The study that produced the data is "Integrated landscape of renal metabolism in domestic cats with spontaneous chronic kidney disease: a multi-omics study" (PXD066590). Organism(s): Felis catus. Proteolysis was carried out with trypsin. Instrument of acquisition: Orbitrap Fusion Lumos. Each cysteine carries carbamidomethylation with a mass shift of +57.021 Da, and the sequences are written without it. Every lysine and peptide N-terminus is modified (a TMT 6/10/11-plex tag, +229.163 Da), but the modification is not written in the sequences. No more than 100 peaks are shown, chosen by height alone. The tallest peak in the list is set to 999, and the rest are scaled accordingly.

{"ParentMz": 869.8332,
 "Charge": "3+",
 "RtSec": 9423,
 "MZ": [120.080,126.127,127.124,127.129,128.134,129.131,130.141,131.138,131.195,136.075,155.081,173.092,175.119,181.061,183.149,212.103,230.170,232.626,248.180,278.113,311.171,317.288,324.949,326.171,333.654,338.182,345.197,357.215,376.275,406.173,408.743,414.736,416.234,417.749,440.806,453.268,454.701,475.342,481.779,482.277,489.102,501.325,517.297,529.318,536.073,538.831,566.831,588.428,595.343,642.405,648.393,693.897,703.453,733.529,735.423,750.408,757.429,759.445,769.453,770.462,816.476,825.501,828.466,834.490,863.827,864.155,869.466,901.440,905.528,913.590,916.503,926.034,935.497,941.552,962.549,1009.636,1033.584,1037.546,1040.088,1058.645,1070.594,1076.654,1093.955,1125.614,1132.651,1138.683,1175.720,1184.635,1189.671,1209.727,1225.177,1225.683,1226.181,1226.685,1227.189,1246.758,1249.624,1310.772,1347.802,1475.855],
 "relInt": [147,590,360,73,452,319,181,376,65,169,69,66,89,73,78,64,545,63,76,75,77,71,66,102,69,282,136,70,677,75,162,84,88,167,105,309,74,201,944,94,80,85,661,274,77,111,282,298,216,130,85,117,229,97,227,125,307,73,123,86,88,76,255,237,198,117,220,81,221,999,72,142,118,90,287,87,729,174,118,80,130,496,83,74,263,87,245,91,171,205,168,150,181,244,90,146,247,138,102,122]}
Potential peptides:
* DAILDALENLTAEEFKK 99%
PTMs: only the fixed ones
Molecular formula: C109[13C]12H198N23[15N]3O36
Calculated monoisotopic mass: 2606.4776 Da
Precursor error: +0.1 ppm
Bonds covered: 16 of 16
Species: Felis catus
Order not fixed by the main ion series: none
Matched peaks: 120.080 is imm F | 126.127 is reporter ion | 127.124 is reporter ion | 127.129 is reporter ion | 128.134 is reporter ion | 129.131 is reporter ion | 130.141 is reporter ion | 131.138 is reporter ion | 230.170 is tag ion | 345.197 is b1 | 376.275 is y1 | 416.234 is b2 | 440.806 is y3++ | 501.325 is a3 | 529.318 is b3 | 642.405 is b4 | 733.529 is y2 | 757.429 is b5 | 769.453 is y9++ | 828.466 is b6 | 863.827 is parent-H2O+++ | 864.155 is parent-H2O+++ iso1 | 926.034 is y12++ | 941.552 is b7 | 1009.636 is y4 | 1040.088 is y14++ | 1070.594 is b8 | 1138.683 is y5 | 1184.635 is b9 | 1209.727 is y6 | 1310.772 is y7